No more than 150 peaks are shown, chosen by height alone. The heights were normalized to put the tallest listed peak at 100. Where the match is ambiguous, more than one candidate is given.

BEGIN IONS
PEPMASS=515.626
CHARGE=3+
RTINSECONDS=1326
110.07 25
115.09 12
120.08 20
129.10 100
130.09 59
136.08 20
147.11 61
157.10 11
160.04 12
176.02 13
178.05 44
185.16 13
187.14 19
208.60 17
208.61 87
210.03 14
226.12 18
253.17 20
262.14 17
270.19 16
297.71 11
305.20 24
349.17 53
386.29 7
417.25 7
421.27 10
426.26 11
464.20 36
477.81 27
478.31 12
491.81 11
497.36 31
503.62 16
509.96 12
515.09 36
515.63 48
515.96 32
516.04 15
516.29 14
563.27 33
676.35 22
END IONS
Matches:
1) IRVKPSSTLVDSDK	99%
PTMs: none; Explained intensity: 55%; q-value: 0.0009; From protein: VWFD domain-containing protein (BOX15_Mlig026350g1, A0A267GUZ7); Location: 4972-4985; Measured neutral mass: 1543.856 Da; Order taken from the database: I1-R2, V3-K4, S6-T8
Peak identities:
  147.11 y1
  262.14 y2
  349.17 y3
  464.20 y4
  563.27 y5
  676.35 y6
  270.19 b2
  497.36 b4
  297.71 b5^2
  491.81 b9^2
  129.10 y1-H2O
  130.09 y1-NH3
  253.17 b2-NH3
  426.26 b8-H2O^2
  509.96 prec-NH3^3
  515.63 prec^3
  515.96 prec^3 iso1
  516.29 prec^3 iso2

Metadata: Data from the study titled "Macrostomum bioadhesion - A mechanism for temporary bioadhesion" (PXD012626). The sample comes from Macrostomum lignano. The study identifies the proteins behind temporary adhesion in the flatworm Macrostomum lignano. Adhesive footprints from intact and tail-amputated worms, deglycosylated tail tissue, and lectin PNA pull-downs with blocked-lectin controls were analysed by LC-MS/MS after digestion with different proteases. Sample details: strain: DV1; material: adhesive footprints. The digestion used trypsin. Recorded with HCD fragmentation (instrument: Q Exactive).